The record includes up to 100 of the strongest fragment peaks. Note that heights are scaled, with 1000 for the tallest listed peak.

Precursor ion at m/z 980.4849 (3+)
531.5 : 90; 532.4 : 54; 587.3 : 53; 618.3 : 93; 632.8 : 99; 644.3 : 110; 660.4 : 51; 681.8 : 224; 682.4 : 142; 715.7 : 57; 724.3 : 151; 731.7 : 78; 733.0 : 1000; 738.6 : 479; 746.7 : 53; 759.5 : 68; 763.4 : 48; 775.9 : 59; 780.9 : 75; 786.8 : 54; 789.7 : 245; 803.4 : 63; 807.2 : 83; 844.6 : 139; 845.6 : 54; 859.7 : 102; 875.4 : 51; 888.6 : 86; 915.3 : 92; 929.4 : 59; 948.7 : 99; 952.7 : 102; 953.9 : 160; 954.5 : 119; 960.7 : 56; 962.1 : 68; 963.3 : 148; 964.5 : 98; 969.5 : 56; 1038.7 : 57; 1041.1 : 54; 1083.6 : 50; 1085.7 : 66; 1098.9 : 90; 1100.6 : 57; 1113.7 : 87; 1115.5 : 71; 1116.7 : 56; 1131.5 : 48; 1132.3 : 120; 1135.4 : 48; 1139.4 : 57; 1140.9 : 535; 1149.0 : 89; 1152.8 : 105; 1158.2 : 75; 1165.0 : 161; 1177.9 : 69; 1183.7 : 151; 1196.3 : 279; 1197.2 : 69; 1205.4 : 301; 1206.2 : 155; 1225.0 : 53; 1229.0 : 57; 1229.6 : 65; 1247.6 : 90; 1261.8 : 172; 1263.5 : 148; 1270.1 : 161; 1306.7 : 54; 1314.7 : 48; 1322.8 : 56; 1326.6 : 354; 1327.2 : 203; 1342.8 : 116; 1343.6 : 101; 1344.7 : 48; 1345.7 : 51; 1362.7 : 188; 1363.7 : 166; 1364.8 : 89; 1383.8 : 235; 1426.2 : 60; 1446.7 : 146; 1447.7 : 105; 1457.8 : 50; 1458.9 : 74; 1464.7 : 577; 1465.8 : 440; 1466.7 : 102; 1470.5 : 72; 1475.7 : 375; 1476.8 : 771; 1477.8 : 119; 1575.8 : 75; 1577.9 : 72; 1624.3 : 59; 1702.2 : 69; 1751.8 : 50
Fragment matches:
ion	m/z
y4+	531.5
y5+	644.3
b6+	660.4
b12++	681.8
y12++	733.0
b13++	738.6
y13++	789.7
y7+	859.7
y16++	953.9
b18++	1041.1
b10+	1135.4
y19++	1140.9
b20++	1149.0
b21-H2O++	1196.3
b21++	1205.4
b11+	1263.5
b22++	1270.1
b23++	1326.6
b12+	1362.7
b12+ 13C	1363.7
b13-H2O+	1457.8
y12+	1464.7
y12+ 13C	1465.8
b13+	1475.7
y13+	1577.9
Candidates, best first:
1. LIDGNFPNYTQVIPTDYENTIEINR (confidence 90%)
Chemical formula: C131H199N33O44 | Monoisotopic mass: 2938.4349 Da | Intensity explained: 47% | Cleavages seen: 11 of 24 | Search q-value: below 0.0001 | Residues the ladder does not order: L1-F6, P7-Y9, P14-E18, N19-T20, N24-R25

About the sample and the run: Species listed for the study: Bathymodiolus thermophilus and Bathymodiolus azoricus. Recorded for this sample: material: gill tissue. The protein sample was treated with trypsin for digestion. The fragment scans are low resolution (about ±0.5 m/z).